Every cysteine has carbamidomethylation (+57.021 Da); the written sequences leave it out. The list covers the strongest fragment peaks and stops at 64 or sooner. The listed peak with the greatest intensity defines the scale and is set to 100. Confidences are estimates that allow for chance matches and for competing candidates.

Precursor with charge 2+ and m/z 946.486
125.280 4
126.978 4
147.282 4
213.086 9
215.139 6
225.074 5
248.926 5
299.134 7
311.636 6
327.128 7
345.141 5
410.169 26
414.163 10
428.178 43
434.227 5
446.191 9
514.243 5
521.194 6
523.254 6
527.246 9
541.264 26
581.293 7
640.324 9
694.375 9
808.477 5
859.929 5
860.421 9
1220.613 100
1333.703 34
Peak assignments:
434.227 → y4
581.293 → y5 +F
694.375 → y6 +I
1220.613 → y11
1333.703 → y12 +L
345.141 → b3 +ESQ
446.191 → b4 +T
327.128 → b3-18
428.178 → b4-18
541.264 → b5-18
215.139 → internal TI
299.134 → internal PSN
414.163 → internal PSND
527.246 → internal PSNDI
Candidates, best first:
1) ESQTILPSNDIIFETGK, probability 0.90
PTMs: none | Elemental formula: C83H134N20O30 | Bond coverage: 7 of 16 | From protein: Breast cancer type 1 susceptibility protein-like isoform X1 (LOC113497643, A0A7E5VXI2) | Taxon: Trichoplusia ni | Measured neutral mass: 1890.957 Da | Order taken from the database: E1-Q3, P7-I11, E14-K17

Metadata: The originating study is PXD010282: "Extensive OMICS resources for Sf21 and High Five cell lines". The study covers Spodoptera frugiperda and Trichoplusia ni. Sample conditions: strain: High Five; material: cells; extract: tryptic peptides, high pH reversed-phase prefractionated; method: MaxQuant Andromeda peak list, HCD FTMS. The protein sample was treated with trypsin for digestion. Fragment m/z values are singly charged equivalents where a charge could be assigned, and as recorded otherwise.